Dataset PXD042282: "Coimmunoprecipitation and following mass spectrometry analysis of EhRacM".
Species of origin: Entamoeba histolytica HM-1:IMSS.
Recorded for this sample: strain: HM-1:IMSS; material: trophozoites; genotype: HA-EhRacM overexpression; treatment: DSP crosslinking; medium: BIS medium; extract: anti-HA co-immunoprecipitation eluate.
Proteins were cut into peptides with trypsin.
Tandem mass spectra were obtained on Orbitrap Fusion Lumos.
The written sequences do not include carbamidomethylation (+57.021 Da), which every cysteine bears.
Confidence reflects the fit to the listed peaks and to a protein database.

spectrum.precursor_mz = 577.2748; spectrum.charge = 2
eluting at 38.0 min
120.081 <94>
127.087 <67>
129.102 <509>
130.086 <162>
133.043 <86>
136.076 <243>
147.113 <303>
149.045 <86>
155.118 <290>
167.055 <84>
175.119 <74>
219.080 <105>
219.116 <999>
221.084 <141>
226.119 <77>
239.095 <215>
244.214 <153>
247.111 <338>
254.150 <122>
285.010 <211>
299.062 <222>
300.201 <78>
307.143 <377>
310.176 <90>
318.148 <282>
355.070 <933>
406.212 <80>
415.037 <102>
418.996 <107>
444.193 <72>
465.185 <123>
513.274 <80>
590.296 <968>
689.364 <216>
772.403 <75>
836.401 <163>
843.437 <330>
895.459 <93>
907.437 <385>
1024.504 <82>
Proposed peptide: M(+15.99)VAM(+15.99)VPSVCK
How sure: 99%
PTMs: oxidation on M1 and oxidation on M4; Formula: C47H84N12O15S3; Matched intensity: 62%; Bonds covered: 7 of 9; Order not shown by the fragments: M1-V2, P6-S7
Labelled peaks:
147.113 → y1
307.143 → y2
406.212 → y3
590.296 → y5
689.364 → y6
836.401 → y7
907.437 → y8
247.111 → b2
318.148 → b3
465.185 → b4
129.102 → y1-H2O
130.086 → y1-NH3
772.403 → y7-CH4SO
843.437 → y8-CH4SO
254.150 → b3-CH4SO
219.116 → a2
219.080 → int AM(+15.99)
444.193 → int PSVC
133.043 → C(cam) immonium